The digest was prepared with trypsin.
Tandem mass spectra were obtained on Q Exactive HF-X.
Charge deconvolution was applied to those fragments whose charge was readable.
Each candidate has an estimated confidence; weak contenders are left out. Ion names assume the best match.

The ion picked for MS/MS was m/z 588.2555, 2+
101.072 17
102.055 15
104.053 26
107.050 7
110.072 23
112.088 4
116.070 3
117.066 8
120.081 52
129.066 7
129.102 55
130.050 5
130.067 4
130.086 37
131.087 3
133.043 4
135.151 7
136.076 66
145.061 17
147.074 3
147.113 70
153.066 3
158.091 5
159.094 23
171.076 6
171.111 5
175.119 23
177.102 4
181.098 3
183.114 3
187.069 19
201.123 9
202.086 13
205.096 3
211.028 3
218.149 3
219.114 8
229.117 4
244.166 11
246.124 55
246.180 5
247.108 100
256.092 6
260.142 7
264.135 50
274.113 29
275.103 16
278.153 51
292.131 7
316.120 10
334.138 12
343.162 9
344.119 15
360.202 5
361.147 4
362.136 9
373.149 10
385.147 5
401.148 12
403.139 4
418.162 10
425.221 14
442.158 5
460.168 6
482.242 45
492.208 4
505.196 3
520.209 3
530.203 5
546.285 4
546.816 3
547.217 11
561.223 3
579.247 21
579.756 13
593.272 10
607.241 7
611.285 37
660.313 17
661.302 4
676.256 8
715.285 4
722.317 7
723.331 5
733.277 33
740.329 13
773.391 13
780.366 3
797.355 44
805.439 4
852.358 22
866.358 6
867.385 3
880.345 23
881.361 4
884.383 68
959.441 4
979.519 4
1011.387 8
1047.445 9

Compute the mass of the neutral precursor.
Multiplying (m/z − 1.00728) by 2 gives a neutral mass of 1174.496 Da.

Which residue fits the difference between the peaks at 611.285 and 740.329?
That is a gap of 129.044, so it matches glutamate (E) (residue mass 129.043).

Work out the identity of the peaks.
- 147.113: y1 +K
- 278.153: y2 +M
- 425.221: y3 +F
- 482.242: y4 +G
- 611.285: y5 +E
- 740.329: y6 +E
- 797.355: y7 +G
- 884.383: y8 +S
- 1047.445: y9 +Y
- 292.131: b2 +QY
- 129.102: y1-H2O
- 130.086: y1-NH3
- 260.142: y2-H2O
- 593.272: y5-H2O
- 722.317: y6-H2O
- 275.103: b2-NH3
- 361.147: b3-H2O
- 362.136: b3-NH3
- 547.217: b5-H2O
- 676.256: b6-H2O
- 733.277: b7-H2O
- 880.345: b8-H2O
- 1011.387: b9-H2O
- 101.072: a1
- 264.135: a2
- 579.247: parent-H2O(2+)
- 117.066: SG-CO internal
- 145.061: SG internal
- 177.102: GF-CO internal
- 205.096: GF internal
- 334.138: EGF internal
- 102.055: imm E
- 104.053: imm M
- 120.081: imm F
- 136.076: imm Y

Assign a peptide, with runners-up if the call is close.
QYSGEEGFMK, very high, 99%

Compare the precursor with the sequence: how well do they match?
That is an error of 0.0 ppm, since the calculated m/z is 588.2555.

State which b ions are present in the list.
b2.

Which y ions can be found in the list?
y1, y2, y3, y4, y5, y6, y7, y8 and y9.